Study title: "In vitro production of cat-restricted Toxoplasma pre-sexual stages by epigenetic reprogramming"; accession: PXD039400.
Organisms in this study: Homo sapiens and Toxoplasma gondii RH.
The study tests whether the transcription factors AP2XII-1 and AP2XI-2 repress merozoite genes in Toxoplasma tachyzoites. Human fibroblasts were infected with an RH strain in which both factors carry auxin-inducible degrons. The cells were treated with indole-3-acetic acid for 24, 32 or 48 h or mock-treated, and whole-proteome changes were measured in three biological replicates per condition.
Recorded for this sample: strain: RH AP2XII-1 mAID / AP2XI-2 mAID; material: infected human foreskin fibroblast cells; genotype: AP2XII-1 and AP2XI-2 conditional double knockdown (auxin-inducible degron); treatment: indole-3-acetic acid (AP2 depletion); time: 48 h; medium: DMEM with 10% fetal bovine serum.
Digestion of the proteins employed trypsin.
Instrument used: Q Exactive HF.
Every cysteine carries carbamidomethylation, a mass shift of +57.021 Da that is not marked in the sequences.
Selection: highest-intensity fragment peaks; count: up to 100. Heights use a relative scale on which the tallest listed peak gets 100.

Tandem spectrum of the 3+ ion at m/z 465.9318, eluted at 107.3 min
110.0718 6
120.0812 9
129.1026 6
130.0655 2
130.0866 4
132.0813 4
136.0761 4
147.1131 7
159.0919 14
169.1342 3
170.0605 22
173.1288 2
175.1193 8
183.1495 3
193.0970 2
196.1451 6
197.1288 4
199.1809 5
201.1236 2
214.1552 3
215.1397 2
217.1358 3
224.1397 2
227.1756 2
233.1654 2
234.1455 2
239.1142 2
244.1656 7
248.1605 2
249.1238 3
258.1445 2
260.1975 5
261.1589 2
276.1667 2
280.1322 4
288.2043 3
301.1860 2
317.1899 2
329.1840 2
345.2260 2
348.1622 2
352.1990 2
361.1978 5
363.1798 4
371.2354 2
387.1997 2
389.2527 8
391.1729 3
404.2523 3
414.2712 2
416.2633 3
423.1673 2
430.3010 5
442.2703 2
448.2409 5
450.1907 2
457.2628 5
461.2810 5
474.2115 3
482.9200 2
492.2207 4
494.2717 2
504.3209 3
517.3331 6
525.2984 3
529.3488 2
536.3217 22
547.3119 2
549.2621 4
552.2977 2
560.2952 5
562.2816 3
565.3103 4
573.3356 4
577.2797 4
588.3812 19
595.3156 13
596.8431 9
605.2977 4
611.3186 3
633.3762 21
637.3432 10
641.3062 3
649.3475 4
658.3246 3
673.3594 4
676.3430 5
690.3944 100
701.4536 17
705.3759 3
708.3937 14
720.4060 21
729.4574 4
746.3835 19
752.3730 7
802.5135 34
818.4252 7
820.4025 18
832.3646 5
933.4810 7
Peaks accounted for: {"y1 +K": 147.1131, "y2 +L": 260.1975, "y4 +GL": 430.3010, "y5 +S": 517.3331, "y6 +A": 588.3812, "y7 +L": 701.4536, "y8 +T": 802.5135, "b6 2+": 348.1622, "y1-H2O": 129.1026, "y1-NH3": 130.0866, "y9-H2O 2+": 461.2810, "y12-NH3 2+": 596.8431, "internal SGL": 258.1445, "internal LASG": 329.1840, "internal HTL": 352.1990, "imm(H)": 110.0718, "imm(W)": 159.0919}
Best candidate: WQAAHTLASGLLK, confident
Modifications: none
Calculated mass: 1394.7670 Da
Matched intensity: 22%
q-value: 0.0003
Precursor neutral mass: 1394.774 Da
Order not shown by the fragments: W1-H5, G10-L11